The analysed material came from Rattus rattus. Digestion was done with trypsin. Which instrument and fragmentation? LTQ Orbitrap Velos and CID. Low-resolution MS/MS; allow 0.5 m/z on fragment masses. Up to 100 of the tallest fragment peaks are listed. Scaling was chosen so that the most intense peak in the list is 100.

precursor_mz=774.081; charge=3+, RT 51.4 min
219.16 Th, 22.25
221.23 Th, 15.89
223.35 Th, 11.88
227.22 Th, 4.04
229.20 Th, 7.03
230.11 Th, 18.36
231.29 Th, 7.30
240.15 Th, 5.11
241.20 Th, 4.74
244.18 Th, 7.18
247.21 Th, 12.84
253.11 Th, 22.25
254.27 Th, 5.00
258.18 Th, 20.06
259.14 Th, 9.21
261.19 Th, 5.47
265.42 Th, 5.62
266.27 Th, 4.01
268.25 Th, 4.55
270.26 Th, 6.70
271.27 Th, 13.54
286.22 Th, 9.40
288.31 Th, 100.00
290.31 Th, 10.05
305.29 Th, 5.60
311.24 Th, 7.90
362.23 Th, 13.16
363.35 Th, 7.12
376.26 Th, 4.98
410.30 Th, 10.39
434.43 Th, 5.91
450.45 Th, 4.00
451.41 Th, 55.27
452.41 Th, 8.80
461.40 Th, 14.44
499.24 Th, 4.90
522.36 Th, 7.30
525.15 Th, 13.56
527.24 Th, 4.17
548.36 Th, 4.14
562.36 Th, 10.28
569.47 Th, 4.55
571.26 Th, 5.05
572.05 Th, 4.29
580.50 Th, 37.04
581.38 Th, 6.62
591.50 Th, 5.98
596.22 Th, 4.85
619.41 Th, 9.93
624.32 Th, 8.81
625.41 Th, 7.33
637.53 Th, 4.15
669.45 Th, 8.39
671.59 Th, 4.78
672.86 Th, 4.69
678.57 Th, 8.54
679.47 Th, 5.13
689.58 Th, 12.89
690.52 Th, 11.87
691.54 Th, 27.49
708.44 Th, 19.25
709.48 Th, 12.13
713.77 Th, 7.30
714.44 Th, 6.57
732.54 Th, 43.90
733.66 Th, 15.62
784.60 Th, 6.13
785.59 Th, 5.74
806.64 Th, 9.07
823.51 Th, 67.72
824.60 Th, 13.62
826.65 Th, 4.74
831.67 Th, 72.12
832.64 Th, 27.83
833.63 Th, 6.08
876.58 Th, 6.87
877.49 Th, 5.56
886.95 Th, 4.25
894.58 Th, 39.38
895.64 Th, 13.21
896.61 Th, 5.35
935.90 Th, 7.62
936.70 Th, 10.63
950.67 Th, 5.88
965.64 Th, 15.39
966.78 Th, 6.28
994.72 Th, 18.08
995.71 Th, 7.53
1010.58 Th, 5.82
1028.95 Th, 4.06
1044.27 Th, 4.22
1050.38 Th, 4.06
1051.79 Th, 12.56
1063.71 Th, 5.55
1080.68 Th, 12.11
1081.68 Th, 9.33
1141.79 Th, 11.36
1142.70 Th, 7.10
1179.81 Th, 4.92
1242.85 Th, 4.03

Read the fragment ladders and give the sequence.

At charge 3+, a precursor m/z of 774.081 gives a neutral mass of 2319.221 Da.

y series, read from the C-terminus, starting from water plus a proton (19.018):
y1 451.41: +432.39 = K(+304.21)
y2 580.50: +129.09 = E
y3 708.44: +127.94 = Q
y4 823.51: +115.07 = D
y5 894.58: +71.07 = A
y6 965.64: +71.06 = A
y7 1080.68: +115.04 = D
y8 1179.81: +99.13 = V
Gap from the last y ion to MH+: 1140.42 = a gap (residues unknown)

b ions in order from the N-terminus, measured from a proton (1.007):
b1 362.23: +361.22 = G with the terminal +304.21
b2 461.40: +99.17 = V
b3 548.36: +86.96 = S
b4 619.41: +71.05 = A
b5 732.54: +113.13 = L/I
b6 831.67: +99.13 = V
b7 994.72: +163.05 = Y
b8 1141.79: +147.07 = maybe F, or M(+15.99)

From these steps alone: [iTRAQ8plex]-GVSALVY[gap 147.07]VDAADQEK[iTRAQ8plex]. Leu and Ile weigh the same, so both are written L.

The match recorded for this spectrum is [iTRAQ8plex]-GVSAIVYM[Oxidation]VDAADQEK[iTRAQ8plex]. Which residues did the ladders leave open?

M[Oxidation] accounts for the 147.07 gap (calc. 147.035).
Total: 2319.224 Da calculated, 2319.221 Da from the precursor.

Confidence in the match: 99%
Fragment annotation:
362.23 → b1+
434.43 → y1-NH3+
451.41 → y1+
452.41 → y1+ iso1
461.40 → b2+
548.36 → b3+
562.36 → b8-H2O++ or y2-H2O+
580.50 → y2+
591.50 → a4+
619.41 → b4+
669.45 → b10-H2O++
678.57 → b10++
691.54 → y3-NH3+
708.44 → y3+
732.54 → b5+
733.66 → b5+ iso1
823.51 → y4+
824.60 → y4+ iso1
831.67 → b6+
832.64 → b6+ iso1
876.58 → y5-H2O+
894.58 → y5+
895.64 → y5+ iso1
965.64 → y6+
966.78 → y6+ iso1
994.72 → b7+
995.71 → b7+ iso1
1080.68 → y7+
1081.68 → y7+ iso1
1141.79 → b8+
1142.70 → b8+ iso1
1179.81 → y8+